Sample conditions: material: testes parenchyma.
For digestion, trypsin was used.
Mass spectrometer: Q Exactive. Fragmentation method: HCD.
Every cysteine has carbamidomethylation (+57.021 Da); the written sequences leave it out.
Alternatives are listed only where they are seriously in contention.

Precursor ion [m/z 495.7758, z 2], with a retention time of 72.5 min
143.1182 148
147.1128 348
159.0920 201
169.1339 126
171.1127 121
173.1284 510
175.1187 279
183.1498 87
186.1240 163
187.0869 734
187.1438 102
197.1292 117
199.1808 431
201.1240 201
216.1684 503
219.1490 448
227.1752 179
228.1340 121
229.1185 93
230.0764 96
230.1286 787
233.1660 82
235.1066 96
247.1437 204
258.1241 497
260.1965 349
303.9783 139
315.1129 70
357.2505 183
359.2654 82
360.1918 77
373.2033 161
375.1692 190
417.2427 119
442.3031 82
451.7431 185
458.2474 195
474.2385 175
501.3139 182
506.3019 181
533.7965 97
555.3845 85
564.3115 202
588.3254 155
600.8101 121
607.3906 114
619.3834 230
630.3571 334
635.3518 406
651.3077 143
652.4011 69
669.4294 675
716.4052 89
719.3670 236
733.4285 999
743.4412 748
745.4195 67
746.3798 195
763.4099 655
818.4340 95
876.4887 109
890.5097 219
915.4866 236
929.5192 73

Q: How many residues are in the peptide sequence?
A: A total of 8 residues.

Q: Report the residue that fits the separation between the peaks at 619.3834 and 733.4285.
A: Here the gap is 114.0451, a match for asparagine (N) with its residue mass of 114.0429.

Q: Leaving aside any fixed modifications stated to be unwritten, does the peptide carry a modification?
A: Yes, list oxidation on M5.

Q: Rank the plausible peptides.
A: AWNIM[Oxidation]VLK, probability 99%

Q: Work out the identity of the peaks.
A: 147.11 y1, 159.09 imm W, 230.13 a2, 258.12 b2, 260.20 y2, 359.27 y3, 375.17 internal NIM[Oxidation], 442.30 y4-CH4SO, 451.74 y7-NH3++, 474.24 internal NIM[Oxidation]V, 506.30 y4, 555.38 y5-CH4SO, 619.38 y5, 669.43 y6-CH4SO, 716.41 y6-NH3, 733.43 y6
Probably mixed in: VFLENVIR, charge 2, m/z 495.29; its peaks: 175.12 y1, 247.14 b2, 501.31 y4, 630.36 y5, 743.44 y6, 890.51 y7